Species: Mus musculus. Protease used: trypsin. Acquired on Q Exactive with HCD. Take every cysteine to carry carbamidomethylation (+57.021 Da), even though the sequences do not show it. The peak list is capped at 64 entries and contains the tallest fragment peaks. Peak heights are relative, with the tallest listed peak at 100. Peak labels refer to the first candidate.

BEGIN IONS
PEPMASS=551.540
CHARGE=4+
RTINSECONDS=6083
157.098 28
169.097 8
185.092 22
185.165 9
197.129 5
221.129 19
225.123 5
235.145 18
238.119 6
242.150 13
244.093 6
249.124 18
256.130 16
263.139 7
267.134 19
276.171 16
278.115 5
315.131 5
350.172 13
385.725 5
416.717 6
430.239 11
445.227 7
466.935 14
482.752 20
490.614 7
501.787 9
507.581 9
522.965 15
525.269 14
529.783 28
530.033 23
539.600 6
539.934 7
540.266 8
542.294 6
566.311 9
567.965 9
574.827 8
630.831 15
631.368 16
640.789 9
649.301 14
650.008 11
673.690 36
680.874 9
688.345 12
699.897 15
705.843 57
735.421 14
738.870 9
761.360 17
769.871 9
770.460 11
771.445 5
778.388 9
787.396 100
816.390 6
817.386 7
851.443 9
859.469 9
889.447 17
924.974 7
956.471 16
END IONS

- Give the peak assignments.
  y8++ = 501.787, y9++ +E = 566.311, y10++ +E = 630.831, y11++ +D = 688.345, y12++ +T = 738.870, y13++ +P = 787.396, y13+++ = 525.269, y14++ +K = 851.443, y14+++ = 567.965, y15++ +F = 924.974, y16+++ +V = 650.008, y17+++ +A = 673.690, y18++++ +P = 529.783, b2 +SP = 185.092, b3 +A = 256.130, y13-H2O++ = 778.388, b3-H2O = 238.119, a2 = 157.098, y18++++ isotope = 530.033

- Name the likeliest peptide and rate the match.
  SPAVFKPTDEETIQERLSR
Posterior probability: 99%